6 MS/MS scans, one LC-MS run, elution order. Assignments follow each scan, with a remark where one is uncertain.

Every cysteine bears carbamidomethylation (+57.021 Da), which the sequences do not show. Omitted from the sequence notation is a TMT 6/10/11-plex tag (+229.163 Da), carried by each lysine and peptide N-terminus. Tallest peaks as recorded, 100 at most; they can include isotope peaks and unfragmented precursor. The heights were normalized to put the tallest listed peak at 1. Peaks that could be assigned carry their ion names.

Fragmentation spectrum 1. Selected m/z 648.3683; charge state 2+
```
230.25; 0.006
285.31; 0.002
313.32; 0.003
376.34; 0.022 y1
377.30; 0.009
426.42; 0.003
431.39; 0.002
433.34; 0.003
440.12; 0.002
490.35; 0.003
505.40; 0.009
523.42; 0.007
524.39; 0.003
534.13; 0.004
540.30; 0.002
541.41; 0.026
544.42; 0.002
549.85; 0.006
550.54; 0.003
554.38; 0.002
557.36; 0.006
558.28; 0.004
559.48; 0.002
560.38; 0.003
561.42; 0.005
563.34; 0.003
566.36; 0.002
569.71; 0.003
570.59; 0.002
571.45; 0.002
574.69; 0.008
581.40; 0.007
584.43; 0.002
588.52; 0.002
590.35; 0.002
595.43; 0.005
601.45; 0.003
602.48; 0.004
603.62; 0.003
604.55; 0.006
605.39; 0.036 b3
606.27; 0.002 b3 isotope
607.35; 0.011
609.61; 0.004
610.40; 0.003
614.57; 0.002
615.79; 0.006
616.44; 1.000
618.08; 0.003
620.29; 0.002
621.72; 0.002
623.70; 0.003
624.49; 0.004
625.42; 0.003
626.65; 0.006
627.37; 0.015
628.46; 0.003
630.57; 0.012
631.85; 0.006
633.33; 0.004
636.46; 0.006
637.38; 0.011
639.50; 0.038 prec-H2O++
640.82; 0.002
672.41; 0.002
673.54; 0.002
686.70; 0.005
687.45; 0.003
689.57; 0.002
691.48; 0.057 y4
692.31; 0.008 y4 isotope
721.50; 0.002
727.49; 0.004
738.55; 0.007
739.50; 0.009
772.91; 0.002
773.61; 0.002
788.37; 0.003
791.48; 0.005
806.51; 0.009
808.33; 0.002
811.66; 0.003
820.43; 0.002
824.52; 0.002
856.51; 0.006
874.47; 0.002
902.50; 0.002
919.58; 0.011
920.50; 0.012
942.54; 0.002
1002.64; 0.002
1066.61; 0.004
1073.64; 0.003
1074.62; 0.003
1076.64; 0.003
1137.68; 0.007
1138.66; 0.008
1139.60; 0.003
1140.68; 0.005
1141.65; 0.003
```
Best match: M(+15.99)LDSVEK - moderate, 80%; something unlisted - very low, 20%

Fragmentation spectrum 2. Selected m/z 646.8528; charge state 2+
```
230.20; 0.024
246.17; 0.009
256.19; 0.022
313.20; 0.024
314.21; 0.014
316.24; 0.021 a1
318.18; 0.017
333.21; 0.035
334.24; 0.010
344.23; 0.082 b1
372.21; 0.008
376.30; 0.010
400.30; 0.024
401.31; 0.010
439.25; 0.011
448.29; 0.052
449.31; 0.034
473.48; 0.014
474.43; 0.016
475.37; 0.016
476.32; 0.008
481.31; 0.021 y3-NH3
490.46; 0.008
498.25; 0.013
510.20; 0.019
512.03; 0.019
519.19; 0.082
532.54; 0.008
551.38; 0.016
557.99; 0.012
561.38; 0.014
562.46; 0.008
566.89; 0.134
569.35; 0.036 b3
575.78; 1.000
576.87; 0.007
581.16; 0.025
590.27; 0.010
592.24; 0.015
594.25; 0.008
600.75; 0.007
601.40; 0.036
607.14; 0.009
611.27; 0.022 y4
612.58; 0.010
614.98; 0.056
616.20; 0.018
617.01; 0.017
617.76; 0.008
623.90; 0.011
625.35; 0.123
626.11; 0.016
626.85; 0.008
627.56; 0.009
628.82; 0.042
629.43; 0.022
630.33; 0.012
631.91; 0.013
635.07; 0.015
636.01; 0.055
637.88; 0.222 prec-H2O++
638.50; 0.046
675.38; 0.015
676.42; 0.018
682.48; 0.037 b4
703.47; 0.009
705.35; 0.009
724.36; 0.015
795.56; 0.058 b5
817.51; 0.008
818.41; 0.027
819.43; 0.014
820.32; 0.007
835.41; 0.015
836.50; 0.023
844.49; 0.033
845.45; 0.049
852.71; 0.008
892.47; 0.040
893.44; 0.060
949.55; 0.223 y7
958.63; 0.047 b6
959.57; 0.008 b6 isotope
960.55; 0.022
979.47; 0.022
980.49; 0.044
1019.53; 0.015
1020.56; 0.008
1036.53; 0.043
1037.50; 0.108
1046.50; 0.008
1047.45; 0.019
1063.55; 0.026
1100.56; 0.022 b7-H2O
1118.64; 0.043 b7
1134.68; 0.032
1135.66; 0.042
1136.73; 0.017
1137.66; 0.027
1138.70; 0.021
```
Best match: NPQILYCR - very high, 99%
Formula: C54[13C]4H94N15[15N]O15S; Precursor mass error: +0.1 ppm

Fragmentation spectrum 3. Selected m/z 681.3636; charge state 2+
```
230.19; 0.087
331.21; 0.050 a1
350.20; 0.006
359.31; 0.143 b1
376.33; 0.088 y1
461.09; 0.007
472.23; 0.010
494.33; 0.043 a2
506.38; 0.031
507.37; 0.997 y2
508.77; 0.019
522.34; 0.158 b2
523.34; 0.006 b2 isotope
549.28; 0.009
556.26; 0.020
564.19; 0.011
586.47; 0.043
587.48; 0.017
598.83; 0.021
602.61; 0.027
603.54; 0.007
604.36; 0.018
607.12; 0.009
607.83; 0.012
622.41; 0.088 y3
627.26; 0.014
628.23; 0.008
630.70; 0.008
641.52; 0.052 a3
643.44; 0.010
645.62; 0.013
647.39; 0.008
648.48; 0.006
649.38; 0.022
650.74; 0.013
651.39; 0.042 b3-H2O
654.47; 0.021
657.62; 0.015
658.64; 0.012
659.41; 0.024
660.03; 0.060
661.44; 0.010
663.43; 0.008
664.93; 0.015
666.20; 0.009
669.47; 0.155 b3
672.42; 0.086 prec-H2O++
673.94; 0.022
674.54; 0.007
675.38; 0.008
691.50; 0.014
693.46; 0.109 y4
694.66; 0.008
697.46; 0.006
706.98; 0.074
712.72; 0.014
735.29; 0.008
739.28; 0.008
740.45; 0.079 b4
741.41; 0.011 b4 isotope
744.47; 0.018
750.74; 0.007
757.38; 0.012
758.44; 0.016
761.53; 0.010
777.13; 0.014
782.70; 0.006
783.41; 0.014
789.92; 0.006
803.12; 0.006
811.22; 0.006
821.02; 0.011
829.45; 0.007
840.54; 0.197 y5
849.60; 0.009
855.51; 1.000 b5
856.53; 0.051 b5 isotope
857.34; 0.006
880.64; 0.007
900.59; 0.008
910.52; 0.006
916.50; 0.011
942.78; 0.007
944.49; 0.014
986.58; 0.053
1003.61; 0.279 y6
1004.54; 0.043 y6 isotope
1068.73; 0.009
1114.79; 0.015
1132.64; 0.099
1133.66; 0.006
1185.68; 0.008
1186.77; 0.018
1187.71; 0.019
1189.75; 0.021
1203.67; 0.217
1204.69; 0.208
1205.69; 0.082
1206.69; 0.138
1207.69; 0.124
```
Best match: EYFADMK - very high, 99%
Formula: C57[13C]8H98N10[15N]2O17S; Precursor mass error: +1.7 ppm

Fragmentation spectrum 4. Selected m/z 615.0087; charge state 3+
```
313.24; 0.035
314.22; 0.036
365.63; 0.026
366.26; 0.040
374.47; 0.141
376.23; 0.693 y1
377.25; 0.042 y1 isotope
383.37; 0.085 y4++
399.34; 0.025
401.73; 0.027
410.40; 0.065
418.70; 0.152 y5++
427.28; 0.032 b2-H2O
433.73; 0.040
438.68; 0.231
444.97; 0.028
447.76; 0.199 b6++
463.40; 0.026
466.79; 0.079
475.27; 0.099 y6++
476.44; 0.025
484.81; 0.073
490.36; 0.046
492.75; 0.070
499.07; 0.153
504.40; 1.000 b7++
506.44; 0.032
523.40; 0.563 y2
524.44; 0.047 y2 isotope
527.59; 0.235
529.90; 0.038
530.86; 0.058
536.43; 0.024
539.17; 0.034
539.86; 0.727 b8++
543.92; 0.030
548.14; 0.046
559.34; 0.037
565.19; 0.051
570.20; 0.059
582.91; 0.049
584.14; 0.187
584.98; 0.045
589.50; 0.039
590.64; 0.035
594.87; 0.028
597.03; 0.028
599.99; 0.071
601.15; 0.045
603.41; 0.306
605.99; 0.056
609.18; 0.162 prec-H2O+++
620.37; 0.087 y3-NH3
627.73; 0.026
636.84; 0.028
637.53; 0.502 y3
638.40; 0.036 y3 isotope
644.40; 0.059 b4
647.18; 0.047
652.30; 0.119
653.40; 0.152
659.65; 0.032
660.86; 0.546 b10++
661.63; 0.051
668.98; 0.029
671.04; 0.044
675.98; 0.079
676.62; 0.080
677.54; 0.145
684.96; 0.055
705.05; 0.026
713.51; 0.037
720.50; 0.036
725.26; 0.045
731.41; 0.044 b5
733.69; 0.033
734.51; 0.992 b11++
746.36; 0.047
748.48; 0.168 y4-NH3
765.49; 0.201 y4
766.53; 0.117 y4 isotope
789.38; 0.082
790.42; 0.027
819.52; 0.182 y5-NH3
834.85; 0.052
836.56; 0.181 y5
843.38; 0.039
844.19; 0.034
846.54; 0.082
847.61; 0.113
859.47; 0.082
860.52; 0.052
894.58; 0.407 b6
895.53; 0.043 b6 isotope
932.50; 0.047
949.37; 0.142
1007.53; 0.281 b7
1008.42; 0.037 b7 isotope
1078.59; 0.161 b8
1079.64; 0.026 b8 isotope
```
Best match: SQAQSYIAQNFK - very high, 99%
Formula: C77[13C]8H133N19[15N]2O24; Precursor mass error: +0.1 ppm

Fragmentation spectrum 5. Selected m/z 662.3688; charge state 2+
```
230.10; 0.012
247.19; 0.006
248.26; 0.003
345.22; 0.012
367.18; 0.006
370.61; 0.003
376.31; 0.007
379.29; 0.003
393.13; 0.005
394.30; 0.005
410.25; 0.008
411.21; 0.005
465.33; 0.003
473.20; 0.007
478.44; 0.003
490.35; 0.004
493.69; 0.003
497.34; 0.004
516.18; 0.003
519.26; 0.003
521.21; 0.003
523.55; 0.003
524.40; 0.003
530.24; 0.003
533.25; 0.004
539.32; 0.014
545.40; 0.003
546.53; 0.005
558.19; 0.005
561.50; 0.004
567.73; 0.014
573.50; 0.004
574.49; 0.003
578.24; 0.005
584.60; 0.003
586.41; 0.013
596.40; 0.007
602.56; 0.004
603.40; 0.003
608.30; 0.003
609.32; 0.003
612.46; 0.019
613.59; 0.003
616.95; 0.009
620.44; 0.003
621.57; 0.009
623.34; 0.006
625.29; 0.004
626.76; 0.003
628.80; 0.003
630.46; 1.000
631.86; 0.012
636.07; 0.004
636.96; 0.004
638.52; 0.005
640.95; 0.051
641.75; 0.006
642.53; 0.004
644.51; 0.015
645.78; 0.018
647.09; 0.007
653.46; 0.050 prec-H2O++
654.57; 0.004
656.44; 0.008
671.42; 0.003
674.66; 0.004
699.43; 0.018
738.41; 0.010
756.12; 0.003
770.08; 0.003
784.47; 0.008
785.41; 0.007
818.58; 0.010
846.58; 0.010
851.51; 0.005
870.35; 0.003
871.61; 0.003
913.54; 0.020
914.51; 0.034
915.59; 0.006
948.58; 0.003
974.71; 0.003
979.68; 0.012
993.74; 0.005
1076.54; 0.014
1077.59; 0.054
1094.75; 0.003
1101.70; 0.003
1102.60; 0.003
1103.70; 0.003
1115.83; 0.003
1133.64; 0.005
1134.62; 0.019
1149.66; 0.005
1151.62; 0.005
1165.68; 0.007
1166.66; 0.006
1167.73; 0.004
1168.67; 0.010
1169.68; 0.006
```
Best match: DQIIFM(+15.99)VGR - high, 90%
Formula: C56[13C]4H99N14[15N]O16S; Precursor mass error: +0.8 ppm

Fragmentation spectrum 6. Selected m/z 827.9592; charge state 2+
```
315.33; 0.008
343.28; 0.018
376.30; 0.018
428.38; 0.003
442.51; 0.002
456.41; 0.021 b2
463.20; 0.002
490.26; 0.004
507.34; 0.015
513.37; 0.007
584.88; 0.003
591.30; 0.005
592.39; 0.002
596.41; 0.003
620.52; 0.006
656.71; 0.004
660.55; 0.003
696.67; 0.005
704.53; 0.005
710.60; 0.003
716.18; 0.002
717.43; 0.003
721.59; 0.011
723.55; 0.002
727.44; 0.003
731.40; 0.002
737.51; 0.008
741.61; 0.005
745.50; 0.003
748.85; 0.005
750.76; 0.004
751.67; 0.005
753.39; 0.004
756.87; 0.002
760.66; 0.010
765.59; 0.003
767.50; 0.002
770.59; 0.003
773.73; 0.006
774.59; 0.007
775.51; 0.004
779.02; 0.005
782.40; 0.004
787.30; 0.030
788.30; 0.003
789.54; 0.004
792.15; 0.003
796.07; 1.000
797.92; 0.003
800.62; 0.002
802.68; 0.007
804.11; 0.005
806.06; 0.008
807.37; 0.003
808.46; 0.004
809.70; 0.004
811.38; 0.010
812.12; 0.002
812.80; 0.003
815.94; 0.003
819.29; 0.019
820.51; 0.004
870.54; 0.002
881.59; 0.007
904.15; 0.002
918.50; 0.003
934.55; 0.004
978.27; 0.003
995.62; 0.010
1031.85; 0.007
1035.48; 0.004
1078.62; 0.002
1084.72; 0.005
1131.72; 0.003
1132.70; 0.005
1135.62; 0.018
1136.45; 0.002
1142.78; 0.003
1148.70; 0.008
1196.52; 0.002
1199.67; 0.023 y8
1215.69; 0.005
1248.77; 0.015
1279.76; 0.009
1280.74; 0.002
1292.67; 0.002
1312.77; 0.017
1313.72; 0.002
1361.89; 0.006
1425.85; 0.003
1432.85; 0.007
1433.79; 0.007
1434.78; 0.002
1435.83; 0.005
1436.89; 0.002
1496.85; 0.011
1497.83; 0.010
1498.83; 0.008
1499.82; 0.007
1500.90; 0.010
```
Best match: LIGM(+15.99)NCTLMK - high, 90%
Formula: C65[13C]8H129N15[15N]2O19S3; Precursor mass error: +1.0 ppm

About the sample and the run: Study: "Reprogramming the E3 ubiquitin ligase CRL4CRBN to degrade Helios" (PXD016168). Taxon: Homo sapiens. Experimental condition: run type: fraction series; strain: Jurkat; material: cells; health: T-cell acute lymphoblastic leukemia cell line; time: 4 hours; tmt channels: vehicle (DMSO) x3, ALV1 1 µM, ALV2 1 µM; fraction: 16. Protein digestion was performed with trypsin. Setup: Orbitrap Fusion Lumos, CID. Fragment m/z values are accurate only to about 0.5.